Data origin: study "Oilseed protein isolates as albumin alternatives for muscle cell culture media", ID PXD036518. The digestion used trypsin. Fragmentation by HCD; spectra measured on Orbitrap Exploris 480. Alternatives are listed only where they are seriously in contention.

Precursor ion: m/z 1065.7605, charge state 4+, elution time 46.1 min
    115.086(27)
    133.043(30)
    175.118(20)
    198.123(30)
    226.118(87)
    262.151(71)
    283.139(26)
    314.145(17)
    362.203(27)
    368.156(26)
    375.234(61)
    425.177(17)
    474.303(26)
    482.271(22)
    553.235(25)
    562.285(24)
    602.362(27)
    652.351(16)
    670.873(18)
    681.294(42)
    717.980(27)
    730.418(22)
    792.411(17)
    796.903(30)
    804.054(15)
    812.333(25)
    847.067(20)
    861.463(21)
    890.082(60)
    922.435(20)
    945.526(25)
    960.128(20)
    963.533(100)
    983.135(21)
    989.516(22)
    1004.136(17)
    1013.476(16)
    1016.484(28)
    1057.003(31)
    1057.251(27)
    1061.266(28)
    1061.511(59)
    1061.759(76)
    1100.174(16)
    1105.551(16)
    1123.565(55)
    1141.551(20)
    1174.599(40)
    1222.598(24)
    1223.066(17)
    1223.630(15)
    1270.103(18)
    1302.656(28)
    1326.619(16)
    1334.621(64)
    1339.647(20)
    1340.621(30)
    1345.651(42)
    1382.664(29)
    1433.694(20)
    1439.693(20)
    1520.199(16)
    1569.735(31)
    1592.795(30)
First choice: PQGPQQRPPLLQQC(cam)C(cam)NELHQEEPLC(cam)VC(cam)PTLK(hex)GASK 40% / another sequence or form 60%
Observed mass: 4259.013 Da
Ion assignments: 133.043 (immonium C(cam)), 198.123 (a2+), 226.118 (b2+), 283.139 (b3+), 362.203 (y4+), 482.271 (y8++), 562.285 (y9++), 652.351 (y5+), 670.873 (b12++), 792.411 (b7+), 796.903 (y13++), 804.054 (b20+++), 847.067 (b21+++), 890.082 (b22+++), 922.435 (b23+++), 945.526 (y8-H2O+), 960.128 (b24+++), 963.533 (y8+), 1013.476 (b25+++), 1016.484 (b17++), 1061.266 (parent-H2O++++), 1061.511 (parent-NH3++++), 1061.759 (parent-NH3++++ M+1), 1105.551 (y9-H2O+), 1123.565 (y9+), 1141.551 (b19++), 1270.103 (b21++), 1334.621 (b22++), 1345.651 (y33+++), 1382.664 (y11+), 1439.693 (b24++), 1592.795 (y13+)